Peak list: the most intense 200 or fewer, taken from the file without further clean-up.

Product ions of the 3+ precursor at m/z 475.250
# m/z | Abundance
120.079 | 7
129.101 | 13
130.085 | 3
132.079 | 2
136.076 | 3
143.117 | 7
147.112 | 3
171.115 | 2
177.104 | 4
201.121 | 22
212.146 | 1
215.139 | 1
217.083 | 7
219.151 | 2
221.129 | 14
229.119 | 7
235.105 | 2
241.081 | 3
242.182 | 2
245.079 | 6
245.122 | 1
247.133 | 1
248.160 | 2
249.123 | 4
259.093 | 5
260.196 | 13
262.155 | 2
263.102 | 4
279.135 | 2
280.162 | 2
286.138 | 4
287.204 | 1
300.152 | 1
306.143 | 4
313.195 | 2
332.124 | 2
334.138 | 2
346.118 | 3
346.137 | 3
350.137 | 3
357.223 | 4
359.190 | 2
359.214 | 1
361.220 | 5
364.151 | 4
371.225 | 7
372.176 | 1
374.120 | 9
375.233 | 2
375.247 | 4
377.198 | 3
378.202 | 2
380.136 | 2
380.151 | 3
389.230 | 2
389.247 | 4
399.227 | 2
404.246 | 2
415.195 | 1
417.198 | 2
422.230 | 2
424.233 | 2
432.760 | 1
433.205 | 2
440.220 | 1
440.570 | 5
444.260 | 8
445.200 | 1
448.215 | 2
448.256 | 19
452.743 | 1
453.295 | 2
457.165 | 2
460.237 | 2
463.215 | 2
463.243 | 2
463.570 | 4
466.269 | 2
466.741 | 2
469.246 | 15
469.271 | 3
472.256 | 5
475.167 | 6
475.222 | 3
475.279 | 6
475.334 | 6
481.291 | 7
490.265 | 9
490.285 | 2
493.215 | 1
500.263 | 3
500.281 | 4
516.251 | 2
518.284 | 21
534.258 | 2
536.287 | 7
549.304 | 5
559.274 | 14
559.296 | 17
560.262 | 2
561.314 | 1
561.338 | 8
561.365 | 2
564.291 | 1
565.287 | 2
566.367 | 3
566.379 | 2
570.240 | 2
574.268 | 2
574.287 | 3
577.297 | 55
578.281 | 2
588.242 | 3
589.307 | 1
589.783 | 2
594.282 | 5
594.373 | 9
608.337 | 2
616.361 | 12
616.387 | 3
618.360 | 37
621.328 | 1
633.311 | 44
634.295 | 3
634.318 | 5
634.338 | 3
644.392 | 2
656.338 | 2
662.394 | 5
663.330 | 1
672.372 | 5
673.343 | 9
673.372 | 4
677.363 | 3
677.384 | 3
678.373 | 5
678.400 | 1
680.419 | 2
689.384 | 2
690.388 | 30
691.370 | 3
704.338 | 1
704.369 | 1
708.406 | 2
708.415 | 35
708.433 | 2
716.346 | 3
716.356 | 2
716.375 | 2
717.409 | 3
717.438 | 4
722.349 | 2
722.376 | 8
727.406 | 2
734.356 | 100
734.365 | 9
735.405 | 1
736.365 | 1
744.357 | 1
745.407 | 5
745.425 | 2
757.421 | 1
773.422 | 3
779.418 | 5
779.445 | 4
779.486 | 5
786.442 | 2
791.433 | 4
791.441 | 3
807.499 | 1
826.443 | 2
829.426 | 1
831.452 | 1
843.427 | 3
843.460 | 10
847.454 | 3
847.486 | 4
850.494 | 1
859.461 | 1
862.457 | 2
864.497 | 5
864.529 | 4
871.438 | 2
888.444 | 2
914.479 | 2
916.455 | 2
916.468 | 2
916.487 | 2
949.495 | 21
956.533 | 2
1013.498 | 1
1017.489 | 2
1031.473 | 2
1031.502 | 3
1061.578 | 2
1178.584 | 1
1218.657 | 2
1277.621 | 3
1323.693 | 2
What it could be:
- KVFDSLTDEELK 0.99
PTMs: none | Neutral mass: 1422.728 Da | Order not fixed by the main ion series: K1-F3
What each peak is:
y6: 734.356
b5: 577.297
y5: 633.311
b6: 690.388
internal SL: 201.121
y4: 518.284
b5-18: 559.296
precursor-18^3: 469.246
y2: 260.196
y1-18: 129.101
b6-17: 673.343
internal DEE: 374.120
b4: 490.265
immonium F: 120.079
internal TD: 217.083
y3-18: 371.225
internal DE: 245.079
internal TDEE: 475.167
b6-18: 672.372
a5: 549.304
y5 M+1: 634.318
b4-18: 472.256
internal EE: 259.093
b6-18 M+1: 673.372
internal FD: 263.102
b3-18: 357.223
b7: 791.433
b7-18: 773.422
y1-17: 130.085
y1: 147.112
internal FDS: 350.137
y4-18: 500.263
y9-18: 1031.502
y6-18: 716.346
y7: 847.454
internal EE-18: 241.081
b11: 1277.621
b5-17: 560.262
y8-18: 916.455
b10-17^2: 574.268
internal FDS-18: 332.124
internal FDSL: 463.215
internal DSLT: 417.198
b3: 375.233
y9-18^2: 516.251
b9-18: 1017.489
y10-18^2: 589.783
b8-18: 888.444
internal LT: 215.139
y7-18: 829.426
internal EEL: 372.176

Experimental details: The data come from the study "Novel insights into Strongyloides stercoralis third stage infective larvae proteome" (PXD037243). organism=Strongyloides stercoralis. The sample: material: infective third-stage larvae (iL3); time: 3 days agar plate culture; extract: RapiGest SF in TEAB lysate, tryptic digest. Digestion protease: trypsin. Spectra were acquired on TripleTOF 5600.